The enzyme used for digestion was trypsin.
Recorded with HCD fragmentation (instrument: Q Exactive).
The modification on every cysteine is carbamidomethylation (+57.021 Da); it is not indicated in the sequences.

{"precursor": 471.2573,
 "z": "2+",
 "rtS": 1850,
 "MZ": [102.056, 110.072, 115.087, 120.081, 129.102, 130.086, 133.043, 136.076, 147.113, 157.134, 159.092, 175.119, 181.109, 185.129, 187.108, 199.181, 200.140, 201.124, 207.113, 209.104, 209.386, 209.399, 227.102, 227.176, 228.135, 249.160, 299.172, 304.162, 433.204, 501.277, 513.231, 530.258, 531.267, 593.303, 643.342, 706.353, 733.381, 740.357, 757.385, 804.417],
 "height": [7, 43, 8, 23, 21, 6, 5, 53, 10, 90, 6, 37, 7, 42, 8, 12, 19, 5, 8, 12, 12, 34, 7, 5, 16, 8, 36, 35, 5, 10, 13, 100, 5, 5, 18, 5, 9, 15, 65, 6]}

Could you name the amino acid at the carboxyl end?
R, arginine.

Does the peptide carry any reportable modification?
None.

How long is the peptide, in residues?
Residues: 8.

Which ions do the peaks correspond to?
y1 +R 175.119, y2 +E 304.162, y3 +E 433.204, y4 +P 530.258, y5 +L 643.342, y6 +N 757.385, b2 +AL 185.129, b3 +N 299.172, y4-NH3 513.231, y6-NH3 740.357, a2 157.134, internal-LN-CO 200.140, internal-PE 227.102, internal-LN 228.135, Imm-E 102.056

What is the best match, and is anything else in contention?
ALNLPEER (99%)

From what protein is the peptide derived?
RIIa domain-containing protein (BOX15_Mlig029479g1, A0A267DXF6), residues 120 to 127; the same sequence is also encoded elsewhere (other genes: 1).

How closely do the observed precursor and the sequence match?
Taking 471.2562 as the calculated m/z, the error equals +2.4 ppm.